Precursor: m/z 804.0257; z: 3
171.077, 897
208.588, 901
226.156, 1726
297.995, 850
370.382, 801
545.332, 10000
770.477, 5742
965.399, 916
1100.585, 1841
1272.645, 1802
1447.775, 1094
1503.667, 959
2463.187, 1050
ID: AGFSTSNDQDDGDSDQPKPTSLK (confidence 60%)
Assigned peaks:
226.16,PK internal
545.33,y5
770.48,y7
1100.59,y10
1272.65,y12

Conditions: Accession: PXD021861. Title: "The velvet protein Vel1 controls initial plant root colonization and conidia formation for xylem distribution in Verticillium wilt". Organism of origin: Verticillium dahliae JR2. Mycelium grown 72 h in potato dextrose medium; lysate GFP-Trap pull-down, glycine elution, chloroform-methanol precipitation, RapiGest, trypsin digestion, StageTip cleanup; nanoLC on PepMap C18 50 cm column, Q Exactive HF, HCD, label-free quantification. Sample details: strain: JR2; material: mycelium; medium: potato dextrose medium; time: 72 h growth; extract: GFP-Trap affinity pull-down. Protease used: trypsin. The instrument used was Q Exactive HF. Where isotope peaks gave a fragment's charge, it was converted to its singly charged m/z.